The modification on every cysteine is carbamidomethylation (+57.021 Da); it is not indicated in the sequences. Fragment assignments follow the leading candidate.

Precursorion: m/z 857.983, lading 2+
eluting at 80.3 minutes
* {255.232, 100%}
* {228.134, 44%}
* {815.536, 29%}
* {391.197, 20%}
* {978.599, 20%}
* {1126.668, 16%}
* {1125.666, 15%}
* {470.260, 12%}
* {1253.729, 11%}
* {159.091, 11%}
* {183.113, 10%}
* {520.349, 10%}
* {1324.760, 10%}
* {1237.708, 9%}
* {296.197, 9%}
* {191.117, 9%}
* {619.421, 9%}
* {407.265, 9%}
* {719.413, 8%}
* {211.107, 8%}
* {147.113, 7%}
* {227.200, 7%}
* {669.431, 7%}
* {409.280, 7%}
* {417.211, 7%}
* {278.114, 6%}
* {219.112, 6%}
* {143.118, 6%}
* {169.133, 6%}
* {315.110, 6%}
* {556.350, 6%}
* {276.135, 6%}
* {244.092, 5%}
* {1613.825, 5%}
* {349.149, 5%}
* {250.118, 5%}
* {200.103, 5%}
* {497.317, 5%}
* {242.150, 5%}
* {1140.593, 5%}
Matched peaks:
mz,ion
147.113,y1 +K
407.265,y3 +FL
520.349,y4 +I
619.421,y5 +V
815.536,y7 +PV
978.599,y8 +Y
1125.666,y9 +F
1253.729,y10 +Q
1324.760,y11 +A
228.134,b2 +LN
391.197,b3 +Y
211.107,b2-NH3
296.197,internal PVV
349.149,internal NYA
409.280,internal PVVI
556.350,internal PVVIF
669.431,internal PVVIFL
1126.668,y9 isotope
Proposed peptide: LNYAQFYPVVIFLK
Est. probability: 99%
Mods: none
Chemical formula: C87H127N17O19
Bonds covered: 10 of 13
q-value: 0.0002
Observed mass: 1713.951 Da

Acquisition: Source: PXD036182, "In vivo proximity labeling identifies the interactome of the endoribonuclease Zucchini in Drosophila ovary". The sample was sourced from Drosophila melanogaster. The sample: material: ovary; extract: streptavidin-enriched biotinylated peptides. enzyme=trypsin. Acquisition: HCD on Orbitrap Eclipse.